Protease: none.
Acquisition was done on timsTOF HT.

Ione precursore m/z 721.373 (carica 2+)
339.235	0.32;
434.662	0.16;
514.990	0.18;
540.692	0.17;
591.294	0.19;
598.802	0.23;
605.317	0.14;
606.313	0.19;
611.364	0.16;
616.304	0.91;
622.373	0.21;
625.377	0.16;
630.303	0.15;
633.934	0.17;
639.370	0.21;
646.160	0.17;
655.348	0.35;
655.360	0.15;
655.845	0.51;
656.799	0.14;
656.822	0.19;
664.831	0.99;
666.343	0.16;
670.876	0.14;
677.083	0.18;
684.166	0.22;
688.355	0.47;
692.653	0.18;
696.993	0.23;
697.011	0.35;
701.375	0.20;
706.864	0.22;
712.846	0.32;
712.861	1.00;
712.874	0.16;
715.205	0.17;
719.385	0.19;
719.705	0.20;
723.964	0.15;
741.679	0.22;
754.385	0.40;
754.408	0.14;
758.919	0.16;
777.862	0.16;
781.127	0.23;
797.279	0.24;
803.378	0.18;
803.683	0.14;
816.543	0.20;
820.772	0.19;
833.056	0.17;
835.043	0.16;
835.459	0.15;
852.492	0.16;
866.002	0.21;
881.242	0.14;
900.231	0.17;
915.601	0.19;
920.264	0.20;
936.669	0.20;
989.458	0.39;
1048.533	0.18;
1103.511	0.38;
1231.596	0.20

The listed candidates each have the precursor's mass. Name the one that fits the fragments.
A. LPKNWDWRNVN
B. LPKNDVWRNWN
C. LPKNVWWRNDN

The answer is A.

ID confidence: confident, 99%
Peak identities: b3 (339.235), a5 (611.364), y9^2 (616.304), b5 (639.370), b10^2 (655.348), b10^2 13C (655.845), y10^2 (664.831), y5 (688.355), prec-NH3^2 (712.861), b6 (754.385), y6 (803.378), y7 (989.458), y8 (1103.511), y9 (1231.596)